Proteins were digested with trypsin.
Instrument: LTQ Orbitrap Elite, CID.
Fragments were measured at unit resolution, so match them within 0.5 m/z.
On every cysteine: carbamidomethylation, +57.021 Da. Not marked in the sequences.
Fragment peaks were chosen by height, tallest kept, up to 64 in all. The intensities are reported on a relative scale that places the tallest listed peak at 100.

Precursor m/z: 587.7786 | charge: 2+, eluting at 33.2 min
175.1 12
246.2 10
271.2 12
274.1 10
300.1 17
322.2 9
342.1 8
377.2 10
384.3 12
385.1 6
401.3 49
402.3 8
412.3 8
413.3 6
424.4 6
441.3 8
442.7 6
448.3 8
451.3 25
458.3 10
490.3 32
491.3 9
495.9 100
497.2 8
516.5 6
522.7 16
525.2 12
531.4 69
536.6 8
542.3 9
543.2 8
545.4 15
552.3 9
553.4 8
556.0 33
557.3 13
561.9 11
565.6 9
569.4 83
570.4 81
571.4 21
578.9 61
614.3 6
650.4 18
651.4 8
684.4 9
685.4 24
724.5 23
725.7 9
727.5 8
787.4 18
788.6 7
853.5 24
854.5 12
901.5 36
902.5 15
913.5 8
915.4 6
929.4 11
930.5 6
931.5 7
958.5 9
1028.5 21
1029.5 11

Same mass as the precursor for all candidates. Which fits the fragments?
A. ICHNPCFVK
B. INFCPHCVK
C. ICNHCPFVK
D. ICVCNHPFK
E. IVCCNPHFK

C - ICNHCPFVK.

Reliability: 99%
Fragment assignments: y2 or a2 (246.2); b2 (274.1); y7 2+ (451.3); y4 (490.3); y4 isotope (491.3); b4 (525.2); y8 2+ (531.4); precursor-H2O 2+ (578.9); y5 (650.4); y5 isotope (651.4); b5 (685.4); y6 (787.4); y7 (901.5); y7 isotope (902.5); b7 (929.4); b7 isotope (930.5); b8 (1028.5); b8 isotope (1029.5)